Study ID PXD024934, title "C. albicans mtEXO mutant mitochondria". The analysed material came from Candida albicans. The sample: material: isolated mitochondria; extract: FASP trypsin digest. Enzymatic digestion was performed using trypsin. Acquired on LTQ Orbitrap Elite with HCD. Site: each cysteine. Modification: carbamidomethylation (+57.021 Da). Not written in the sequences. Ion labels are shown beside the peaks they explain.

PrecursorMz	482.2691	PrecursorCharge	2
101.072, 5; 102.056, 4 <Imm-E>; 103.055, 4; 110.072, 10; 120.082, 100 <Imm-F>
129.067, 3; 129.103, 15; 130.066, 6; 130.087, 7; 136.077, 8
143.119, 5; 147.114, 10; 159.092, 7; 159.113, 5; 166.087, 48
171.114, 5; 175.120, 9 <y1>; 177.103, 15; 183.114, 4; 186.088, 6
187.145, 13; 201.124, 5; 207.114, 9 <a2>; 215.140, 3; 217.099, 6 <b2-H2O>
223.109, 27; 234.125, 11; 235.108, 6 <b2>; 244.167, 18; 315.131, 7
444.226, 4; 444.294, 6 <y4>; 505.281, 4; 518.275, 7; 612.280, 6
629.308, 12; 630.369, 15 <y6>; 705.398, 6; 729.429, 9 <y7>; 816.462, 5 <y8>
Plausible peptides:
#1 FSVGEVIGR: 99%
Modifications: none
Formula: C43H70N12O13
Monoisotopic mass: 962.5185 Da
Precursor error: +5.3 ppm
Bonds covered: 5 of 8
From protein: F1F0 ATP synthase subunit g (ATP20, Q59M30)
Measured neutral mass: 962.524 Da
Peptide ends: one end was not made by the enzyme